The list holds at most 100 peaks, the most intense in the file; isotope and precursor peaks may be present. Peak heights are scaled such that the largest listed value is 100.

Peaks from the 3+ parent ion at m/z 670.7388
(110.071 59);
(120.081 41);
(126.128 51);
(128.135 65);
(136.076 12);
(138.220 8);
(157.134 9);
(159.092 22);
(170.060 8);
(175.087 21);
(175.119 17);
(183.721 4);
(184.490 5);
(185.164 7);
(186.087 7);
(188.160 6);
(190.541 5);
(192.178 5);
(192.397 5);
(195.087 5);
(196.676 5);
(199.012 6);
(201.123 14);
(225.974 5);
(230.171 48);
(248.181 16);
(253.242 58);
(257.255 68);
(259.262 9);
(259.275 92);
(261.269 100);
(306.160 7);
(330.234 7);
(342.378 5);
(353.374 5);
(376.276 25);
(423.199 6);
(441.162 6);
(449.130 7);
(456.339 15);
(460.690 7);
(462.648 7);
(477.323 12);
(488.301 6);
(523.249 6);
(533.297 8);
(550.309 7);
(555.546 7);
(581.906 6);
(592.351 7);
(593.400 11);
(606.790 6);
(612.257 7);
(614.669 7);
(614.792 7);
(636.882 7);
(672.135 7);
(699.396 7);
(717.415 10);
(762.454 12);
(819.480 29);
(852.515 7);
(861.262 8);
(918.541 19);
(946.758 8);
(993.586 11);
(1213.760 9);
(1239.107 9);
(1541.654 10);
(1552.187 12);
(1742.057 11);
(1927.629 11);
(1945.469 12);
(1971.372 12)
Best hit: [TMT6plex]-ILHADTLVVGGLDTK[TMT6plex]
How sure: 0.99
Next best: none in contention
PTMs: a TMT 6/10/11-plex tag on the N-terminus and a TMT 6/10/11-plex tag on K15; Calculated mass: 2009.1927 Da; Error: +0.9 ppm; Matched intensity: 31%; Cleavages seen: 9 of 14; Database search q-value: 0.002; Protein: Contactin 1 (MGAL_10B010122, A0A8B6E9I2); Protein positions: 862-876; Species: Mytilus galloprovincialis
Peak annotations:
- 110.071: imm(H)
- 126.128: reporter
- 128.135: reporter
- 230.171: intact tag
- 376.276: y1
- 456.339: b2
- 477.323: y2
- 488.301: b7-H2O²⁺
- 592.351: y3
- 593.400: b3
- 762.454: y5
- 819.480: y6
- 918.541: y7
- 993.586: b7

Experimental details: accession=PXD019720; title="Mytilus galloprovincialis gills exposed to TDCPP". Taxonomy: Mytilus galloprovincialis. Conditions of this sample: run type: fraction series; material: gills; mixed conditions: control, solvent control (acetone) and TDCPP 10 µg/L at 7 and 28 days; extract: high pH reversed-phase peptide fraction; fraction: fraction 6. Proteolytic enzyme: trypsin. Measured on LTQ Orbitrap Elite.